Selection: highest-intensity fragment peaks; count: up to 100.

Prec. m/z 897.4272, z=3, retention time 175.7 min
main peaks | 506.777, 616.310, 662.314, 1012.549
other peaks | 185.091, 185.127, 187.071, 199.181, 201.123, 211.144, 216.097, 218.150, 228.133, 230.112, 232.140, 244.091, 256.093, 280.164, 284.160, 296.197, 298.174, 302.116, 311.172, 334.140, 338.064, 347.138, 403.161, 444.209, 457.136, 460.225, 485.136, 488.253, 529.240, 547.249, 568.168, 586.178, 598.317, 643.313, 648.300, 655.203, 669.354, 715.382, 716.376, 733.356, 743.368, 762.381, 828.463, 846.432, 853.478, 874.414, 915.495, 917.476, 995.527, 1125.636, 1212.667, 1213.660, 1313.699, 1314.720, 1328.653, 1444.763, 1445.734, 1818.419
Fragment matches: y2-NH3 (201.12) | y2 (218.15) | b4 (488.25) | b11 2+ (616.31) | b7 (846.43) | y15 2+ (874.41) | y8 (995.53) | y11 (1328.65)
Plausible peptides:
#1 IC(cam)LTMARPSSNMADFRKC(cam)FAN(deam)AK [45%]
Observed mass: 2689.260 Da

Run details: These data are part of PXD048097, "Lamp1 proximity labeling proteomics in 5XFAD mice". Species: Mus musculus. Experimental condition: treatment: proximity labeling with Lamp1 bait. Proteins were subjected to digestion with trypsin. The measurements used Q Exactive as the mass spectrometer and HCD for fragmentation.